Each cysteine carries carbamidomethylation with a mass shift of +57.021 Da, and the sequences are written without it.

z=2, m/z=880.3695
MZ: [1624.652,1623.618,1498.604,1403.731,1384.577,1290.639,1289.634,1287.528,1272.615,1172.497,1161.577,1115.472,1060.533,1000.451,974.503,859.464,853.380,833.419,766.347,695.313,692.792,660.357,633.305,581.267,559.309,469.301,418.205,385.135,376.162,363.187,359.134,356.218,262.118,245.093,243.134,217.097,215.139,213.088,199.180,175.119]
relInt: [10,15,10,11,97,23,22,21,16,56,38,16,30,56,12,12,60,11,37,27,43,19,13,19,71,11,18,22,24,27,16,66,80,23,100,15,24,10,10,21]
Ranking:
#1 FNNPDGDFSANYQDR (very high, 99%)
Formula: C75H102N22O28 | Calculated monoisotopic mass: 1758.7234 Da | Precursor error: +0.6 ppm | Explained intensity: 53% | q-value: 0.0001 | Order taken from the database: F1-N2, Q13-D14
Peaks accounted for: 175.119 -> y(1)+, 213.088 -> PD internal, 245.093 -> b(2)-NH3+, 262.118 -> b(2)+, 359.134 -> b(3)-NH3+, 376.162 -> b(3)+, 385.135 -> PDGD internal, 418.205 -> y(3)+, 581.267 -> y(4)+, 692.792 -> y(12)++, 695.313 -> y(5)+, 766.347 -> y(6)+, 853.380 -> y(7)+, 1000.451 -> y(8)+, 1115.472 -> y(9)+, 1172.497 -> y(10)+, 1287.528 -> y(11)+, 1384.577 -> y(12)+
Probable second peptide in the scan: IEIIQTSNAQTPVTDK (2+), giving 243.134 -> b(2)+, 356.218 -> b(3)+, 363.187 -> y(3)+, 469.301 -> b(4)+, 559.309 -> y(5)+, 660.357 -> y(6)+, 1060.533 -> y(10)+, 1161.577 -> y(11)+, 1289.634 -> y(12)+

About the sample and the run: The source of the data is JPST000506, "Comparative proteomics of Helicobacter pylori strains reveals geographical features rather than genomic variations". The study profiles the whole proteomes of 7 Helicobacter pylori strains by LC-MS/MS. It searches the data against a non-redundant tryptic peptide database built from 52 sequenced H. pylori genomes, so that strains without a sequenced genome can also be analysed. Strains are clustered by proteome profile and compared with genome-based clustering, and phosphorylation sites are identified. The sample: organism: Helicobacter pylori. The proteins underwent trypsin digestion.